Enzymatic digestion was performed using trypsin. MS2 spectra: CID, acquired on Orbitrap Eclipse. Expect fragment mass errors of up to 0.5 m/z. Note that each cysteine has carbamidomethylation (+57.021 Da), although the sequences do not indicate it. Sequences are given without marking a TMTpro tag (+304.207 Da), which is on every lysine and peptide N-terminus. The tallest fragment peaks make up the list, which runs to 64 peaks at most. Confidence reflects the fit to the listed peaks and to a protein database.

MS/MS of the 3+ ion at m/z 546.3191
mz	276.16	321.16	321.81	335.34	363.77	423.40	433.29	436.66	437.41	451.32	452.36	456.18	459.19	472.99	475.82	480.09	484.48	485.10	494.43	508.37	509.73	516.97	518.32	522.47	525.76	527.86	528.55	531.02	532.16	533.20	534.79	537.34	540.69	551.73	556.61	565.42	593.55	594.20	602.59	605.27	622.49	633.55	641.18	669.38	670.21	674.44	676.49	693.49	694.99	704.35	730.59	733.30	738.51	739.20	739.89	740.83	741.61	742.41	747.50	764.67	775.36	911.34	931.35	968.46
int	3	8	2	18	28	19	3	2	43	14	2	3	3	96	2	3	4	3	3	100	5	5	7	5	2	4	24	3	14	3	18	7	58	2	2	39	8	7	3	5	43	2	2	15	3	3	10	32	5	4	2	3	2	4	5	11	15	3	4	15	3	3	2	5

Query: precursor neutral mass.
1635.935 Da = 3 × (m/z − 1.00728).

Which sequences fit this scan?
  QVHGFAANGK 99%

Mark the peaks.
451.32 -> y1+ | 508.37 -> y2+ | 622.49 -> y3+ | 693.49 -> y4+ | 669.38 -> b3+ | 335.34 -> b3++ | 363.77 -> b4++ | 437.41 -> b5++ | 472.99 -> b6++ | 565.42 -> b8++ | 676.49 -> y4-NH3+ | 540.69 -> precursor-H2O+++ | 452.36 -> y1+ iso1 | 670.21 -> b3+ iso1